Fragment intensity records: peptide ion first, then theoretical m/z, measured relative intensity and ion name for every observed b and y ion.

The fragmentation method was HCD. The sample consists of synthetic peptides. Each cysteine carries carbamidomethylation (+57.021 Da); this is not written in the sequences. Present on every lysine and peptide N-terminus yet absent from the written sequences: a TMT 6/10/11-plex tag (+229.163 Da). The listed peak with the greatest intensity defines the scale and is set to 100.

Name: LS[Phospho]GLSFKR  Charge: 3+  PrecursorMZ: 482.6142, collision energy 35
175.12 99 y1
266.69 8 y2^2+
340.23 20 y3^2+
343.25 24 b1
383.74 43 y4^2+
440.28 40 y5^2+
468.80 100 y6^2+
567.27 4 b3
636.36 4 b7^2+
680.36 4 b4

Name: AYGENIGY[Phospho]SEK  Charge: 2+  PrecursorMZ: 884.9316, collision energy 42
301.21 100 b1
376.28 62 y1
464.27 39 b2
505.32 16 y2
521.29 27 b3
592.35 32 y3
650.33 43 b4
764.38 61 b5
835.38 5 y4
877.46 17 b6
892.40 23 y5
934.48 17 b7
1005.49 6 y6
1119.53 3 y7
1177.51 2 b8
1305.59 3 y9
1393.59 2 b10
1468.66 2 y10

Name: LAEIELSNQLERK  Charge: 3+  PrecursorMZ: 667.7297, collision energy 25
266.69 90 y2^2+
343.25 43 b1
376.28 27 y1
414.29 22 b2
543.33 31 b3
552.32 9 y7^2+
608.86 87 y8^2+
656.42 21 b4
673.39 12 y9^2+
729.93 57 y10^2+
785.46 62 b5
794.45 25 y11^2+
813.46 18 b12^2+
829.97 100 y12^2+
898.54 14 b6
985.58 15 b7
1103.64 8 y7
1469.80 15 b11

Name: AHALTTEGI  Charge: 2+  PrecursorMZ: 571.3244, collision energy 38
132.10 16 y1
189.12 21 y2
301.21 13 b1
311.70 50 b4^2+
318.17 4 y3
362.22 29 b5^2+
412.75 9 b6^2+
419.21 2 y4
438.27 57 b2
477.27 5 b7^2+
505.78 4 b8^2+
509.30 100 b3
622.39 49 b4
723.44 15 b5
824.48 4 b6
953.53 3 b7
1010.55 2 b8

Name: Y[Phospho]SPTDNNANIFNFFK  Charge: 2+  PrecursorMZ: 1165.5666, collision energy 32
376.28 84 y1
473.20 46 b1
523.34 45 y2
560.23 52 b2
670.41 29 y3
758.33 14 b4
784.46 43 y4
873.36 100 b5
885.95 8 y13^2+
929.47 6 y14^2+
931.52 61 y5
987.40 13 b6
1044.61 15 y6
1101.45 17 b7
1158.65 19 y7
1172.48 15 b8
1229.69 19 y8
1286.53 20 b9
1343.73 8 y9
1399.61 19 b10
1457.77 50 y10
1546.68 12 b11
1572.80 9 y11
1660.72 7 b12
1770.90 15 y13

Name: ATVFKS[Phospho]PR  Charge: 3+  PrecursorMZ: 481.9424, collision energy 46
175.12 91 y1
272.17 100 y2
301.21 31 b1
402.26 67 b2
501.32 43 b3
503.33 13 b5^2+
648.39 15 b4

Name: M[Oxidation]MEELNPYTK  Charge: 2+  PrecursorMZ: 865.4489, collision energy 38
376.28 52 y1
477.32 45 y2
508.25 4 b2
637.29 5 b3
640.39 10 y3
737.44 100 y4
766.33 12 b4
851.48 21 y5
879.42 5 b5
964.57 8 y6
993.46 10 b6
1093.61 4 y7
1222.65 4 y8

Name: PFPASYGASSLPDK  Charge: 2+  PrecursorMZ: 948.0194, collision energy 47
327.22 15 b1
376.28 100 y1
474.29 69 b2
491.30 8 y2
571.34 4 b3
588.36 40 y3
642.38 12 b4
701.44 10 y4
729.41 10 b5
788.47 1 y5
875.50 2 y6
892.48 4 b6
949.50 4 b7
1020.54 2 b8
1107.57 2 b9
1166.63 2 y9

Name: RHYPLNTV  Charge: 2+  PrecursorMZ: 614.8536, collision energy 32
118.09 2 y1
219.13 15 y2
333.18 6 y3
386.27 17 b1
392.23 19 b4^2+
448.77 38 b5^2+
505.79 100 b6^2+
523.33 10 b2
543.31 31 y5
556.31 52 b7^2+
686.39 30 b3
706.38 6 y6
843.44 4 y7
896.53 9 b5
1010.57 11 b6

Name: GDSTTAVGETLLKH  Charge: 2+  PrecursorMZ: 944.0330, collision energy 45
156.08 37 y1
287.19 18 b1
402.22 100 b2
489.25 31 b3
513.33 32 y2
590.30 41 b4
626.42 7 y3
691.35 71 b5
739.50 4 y4
762.38 72 b6
861.45 31 b7
918.47 16 b8
1026.61 4 y7
1047.52 27 b9
1148.56 10 b10
1261.65 5 b11

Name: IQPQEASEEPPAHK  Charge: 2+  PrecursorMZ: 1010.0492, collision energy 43
343.25 98 b1
376.28 71 y1
471.31 100 b2
513.33 57 y2
584.37 15 y3
681.42 43 y4
696.42 14 b4
778.48 95 y5
825.47 20 b5
896.50 11 b6
983.54 8 b7
1112.58 10 b8
1123.59 5 y8
1241.62 12 b9